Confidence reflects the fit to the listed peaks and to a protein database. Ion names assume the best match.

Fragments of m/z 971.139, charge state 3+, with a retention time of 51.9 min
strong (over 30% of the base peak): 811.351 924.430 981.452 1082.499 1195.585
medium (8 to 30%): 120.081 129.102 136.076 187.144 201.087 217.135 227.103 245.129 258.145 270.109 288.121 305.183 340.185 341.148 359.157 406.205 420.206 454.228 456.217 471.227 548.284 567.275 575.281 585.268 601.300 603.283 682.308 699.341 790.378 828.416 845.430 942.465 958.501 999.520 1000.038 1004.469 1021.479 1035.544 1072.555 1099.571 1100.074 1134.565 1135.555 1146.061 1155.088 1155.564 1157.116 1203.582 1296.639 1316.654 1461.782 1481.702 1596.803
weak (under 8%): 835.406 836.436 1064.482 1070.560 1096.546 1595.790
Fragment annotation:
ion	m/z
y3 +GTK	305.183
y4 +D	420.206
y5 +F	567.275
y6 +D	682.308
y7 +E	811.351
y8 +I	924.430
y9 +G	981.452
y10 +T	1082.499
y11 +L	1195.585
y12 +T	1296.639
y15 +GGA	1481.702
y22²⁺	1155.088
b2 +AE	201.087
b3 +S	288.121
b4 +A	359.157
b5 +P	456.217
b6 +F	603.283
b9 +PEL	942.465
b11 +NF	1203.582
b12 +L	1316.654
y1-H2O	129.102
y10-H2O	1064.482
y22-H2O²⁺	1146.061
b3-H2O	270.109
b4-H2O	341.148
b6-H2O	585.268
a6	575.281
int PF-CO	217.135
int PE	227.103
int PF	245.129
int PEL	340.185
int PELN	454.228
int PFPE	471.227
int PELNF	601.300
imm. F	120.081
Possible identities:
* AESAPFPELNFLNGGATLTGIEDFDGTK (prob. 99%)
PTMs: none
Chemical formula: C130H195N31O45
Calculated monoisotopic mass: 2910.3923 Da
Backbone bonds with an ion: 19 of 27
Measured neutral mass: 2910.395 Da
Residues the ladder does not order: A1-E2, P7-L9, N10-F11, G14-A16, G26-K28

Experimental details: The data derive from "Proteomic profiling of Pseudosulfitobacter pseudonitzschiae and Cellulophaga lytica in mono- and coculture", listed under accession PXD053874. Organisms in this study: Cellulophaga lytica and Pseudosulfitobacter pseudonitzschiae. The sample: material: cells from agar colonies; medium: RMAR agar (1.2% agar). Digestion: trypsin. Acquisition: HCD on Orbitrap Exploris 480.